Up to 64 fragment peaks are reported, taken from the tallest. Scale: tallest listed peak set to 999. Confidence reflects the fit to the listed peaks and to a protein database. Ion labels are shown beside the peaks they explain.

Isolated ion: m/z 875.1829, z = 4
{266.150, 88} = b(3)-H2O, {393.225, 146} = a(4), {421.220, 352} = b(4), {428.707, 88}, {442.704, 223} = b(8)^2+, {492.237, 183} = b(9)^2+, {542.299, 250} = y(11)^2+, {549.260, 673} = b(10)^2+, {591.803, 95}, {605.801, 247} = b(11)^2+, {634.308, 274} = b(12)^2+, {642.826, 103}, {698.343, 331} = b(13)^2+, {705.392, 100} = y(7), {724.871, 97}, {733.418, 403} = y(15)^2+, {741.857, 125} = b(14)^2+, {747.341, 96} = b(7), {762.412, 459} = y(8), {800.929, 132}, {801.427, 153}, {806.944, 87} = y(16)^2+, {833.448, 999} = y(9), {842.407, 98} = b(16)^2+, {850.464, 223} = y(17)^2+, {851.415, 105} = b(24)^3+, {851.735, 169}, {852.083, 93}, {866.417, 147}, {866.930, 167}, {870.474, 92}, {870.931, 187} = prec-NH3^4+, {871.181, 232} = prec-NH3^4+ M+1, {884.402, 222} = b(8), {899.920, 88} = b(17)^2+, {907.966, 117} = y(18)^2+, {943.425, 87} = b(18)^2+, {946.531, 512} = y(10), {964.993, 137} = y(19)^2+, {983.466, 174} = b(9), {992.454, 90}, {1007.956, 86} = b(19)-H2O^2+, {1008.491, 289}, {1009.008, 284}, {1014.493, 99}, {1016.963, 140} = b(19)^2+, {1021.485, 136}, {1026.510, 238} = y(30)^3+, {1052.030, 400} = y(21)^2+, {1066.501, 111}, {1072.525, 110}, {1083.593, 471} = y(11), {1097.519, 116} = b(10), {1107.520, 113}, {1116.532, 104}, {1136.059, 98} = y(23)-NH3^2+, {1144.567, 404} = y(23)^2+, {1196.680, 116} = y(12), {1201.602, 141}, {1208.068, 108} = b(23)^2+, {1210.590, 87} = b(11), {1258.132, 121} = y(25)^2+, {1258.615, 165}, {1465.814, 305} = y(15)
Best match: SPVHPNDHVNLGQSSNDSFPTAIHIAGATTISGR (prob. 0.99)
Modified residues: none | Chemical formula: C149H233N47O51 | Backbone bonds with an ion: 20 of 33 | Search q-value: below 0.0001 | Source protein: Fumarate hydratase class II (fumC, A0ABX6ELF4) | Position in protein: 127-160 | Measured neutral mass: 3496.702 Da

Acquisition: Biological source: Methylocystis hydrogenophila. Sample conditions: strain: SC2; material: cells. Protease: trypsin. Data acquired on Q Exactive.